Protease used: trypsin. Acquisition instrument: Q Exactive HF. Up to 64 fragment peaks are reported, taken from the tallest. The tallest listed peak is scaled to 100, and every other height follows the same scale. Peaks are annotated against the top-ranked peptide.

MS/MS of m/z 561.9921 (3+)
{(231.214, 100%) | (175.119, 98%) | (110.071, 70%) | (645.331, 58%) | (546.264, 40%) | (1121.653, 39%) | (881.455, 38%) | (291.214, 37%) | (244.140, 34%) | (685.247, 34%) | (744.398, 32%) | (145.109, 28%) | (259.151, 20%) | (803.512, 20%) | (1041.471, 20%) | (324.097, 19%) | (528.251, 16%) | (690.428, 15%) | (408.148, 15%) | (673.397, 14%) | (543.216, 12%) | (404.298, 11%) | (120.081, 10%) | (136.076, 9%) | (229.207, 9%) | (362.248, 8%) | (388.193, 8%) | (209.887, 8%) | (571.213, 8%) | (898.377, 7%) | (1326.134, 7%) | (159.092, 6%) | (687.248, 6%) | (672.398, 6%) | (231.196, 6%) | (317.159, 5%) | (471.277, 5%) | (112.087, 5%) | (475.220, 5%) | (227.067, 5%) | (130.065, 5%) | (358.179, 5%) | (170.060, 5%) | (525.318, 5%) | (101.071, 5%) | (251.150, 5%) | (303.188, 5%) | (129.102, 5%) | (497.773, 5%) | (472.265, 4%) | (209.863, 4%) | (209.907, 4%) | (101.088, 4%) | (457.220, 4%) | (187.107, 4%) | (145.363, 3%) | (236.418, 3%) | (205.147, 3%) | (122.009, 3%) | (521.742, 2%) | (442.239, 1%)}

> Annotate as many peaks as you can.
291.214 [y(1)] | 404.298 [y(2)] | 690.428 [y(5)] | 803.512 [y(6)] | 317.159 [b(2)] | 388.193 [b(3)] | 475.220 [b(4)] | 546.264 [b(5)] | 645.331 [b(6)] | 744.398 [b(7)] | 881.455 [b(8)] | 497.773 [b(9)(2+)] | 673.397 [y(5)-NH3] | 457.220 [b(4)-H2O] | 528.251 [b(5)-H2O] | 101.071 [imm. Q] | 110.071 [imm. H] | 145.109 [cleaved tag]

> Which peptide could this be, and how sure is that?
#1 (itraq4)-GDASAVVHLQSAIK(itraq4)	0.99

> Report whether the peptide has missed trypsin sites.
It has none.